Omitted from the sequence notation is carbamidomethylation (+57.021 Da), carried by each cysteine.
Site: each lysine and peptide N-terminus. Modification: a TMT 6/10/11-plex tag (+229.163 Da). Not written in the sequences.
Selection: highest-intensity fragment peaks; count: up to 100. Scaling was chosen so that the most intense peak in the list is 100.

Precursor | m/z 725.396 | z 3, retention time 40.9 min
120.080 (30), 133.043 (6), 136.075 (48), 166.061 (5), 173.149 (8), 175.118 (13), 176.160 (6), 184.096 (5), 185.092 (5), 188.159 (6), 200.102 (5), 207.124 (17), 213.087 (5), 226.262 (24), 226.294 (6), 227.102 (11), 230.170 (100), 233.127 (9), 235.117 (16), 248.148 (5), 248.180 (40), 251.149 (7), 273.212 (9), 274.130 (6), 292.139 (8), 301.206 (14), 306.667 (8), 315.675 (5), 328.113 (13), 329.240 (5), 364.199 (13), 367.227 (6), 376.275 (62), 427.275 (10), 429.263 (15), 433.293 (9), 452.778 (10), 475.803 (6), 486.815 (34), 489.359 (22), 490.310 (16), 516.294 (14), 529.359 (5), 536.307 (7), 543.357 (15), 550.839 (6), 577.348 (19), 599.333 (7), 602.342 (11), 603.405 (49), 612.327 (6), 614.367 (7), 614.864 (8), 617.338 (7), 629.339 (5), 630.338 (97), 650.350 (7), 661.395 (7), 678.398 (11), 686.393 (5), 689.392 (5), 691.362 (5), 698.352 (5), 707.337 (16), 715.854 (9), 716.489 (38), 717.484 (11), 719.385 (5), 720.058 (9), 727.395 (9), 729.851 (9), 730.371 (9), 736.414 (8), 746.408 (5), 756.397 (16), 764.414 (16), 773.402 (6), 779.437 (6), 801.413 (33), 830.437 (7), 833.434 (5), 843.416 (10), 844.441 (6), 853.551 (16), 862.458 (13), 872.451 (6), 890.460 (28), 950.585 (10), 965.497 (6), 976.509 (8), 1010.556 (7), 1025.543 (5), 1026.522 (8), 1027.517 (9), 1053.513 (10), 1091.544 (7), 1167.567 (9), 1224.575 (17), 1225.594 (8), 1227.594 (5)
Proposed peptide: AQSNPYYNGPHLNLK (99%)
PTMs: only the fixed ones | Molecular formula: C93[13C]8H154N24[15N]2O27 | Share of listed intensity explained: 49% | Protein match: LIM domain only protein 7 (LMO7, Q8WWI1) | Protein positions: 180-194 | Taxon: Homo sapiens
Assigned peaks: 230.17 tag ion, 630.34 b4+, 376.28 y1+, 603.41 y3+, 136.08 immonium Y, 716.49 y4+, 890.46 b6+, 489.36 y2+, 1224.58 b9+, 853.55 y5+, 764.41 y11-NH3++, 429.26 b2+, 301.21 b1+, 516.29 b3+, 862.46 a6+, 602.34 a4+, 427.28 y5++, 843.42 b13++, 950.59 y6+, 1053.51 b7+, 729.85 b11++, 273.21 a1+, 727.40 b5+, 1167.57 b8+, 292.14 internal GPH, 612.33 b4-H2O+, 475.80 y6++, 872.45 b6-H2O+, 719.39 prec-H2O+++

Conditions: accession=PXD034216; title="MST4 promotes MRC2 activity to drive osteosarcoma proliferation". Sampled organism(s): Homo sapiens. Experimental condition: strain: SaOS-2; material: osteosarcoma cells; tmt mix: MST4 overexpression and empty vector control, three replicates each. The proteins were cleaved with trypsin. Instrument = Orbitrap Fusion; fragmentation = HCD.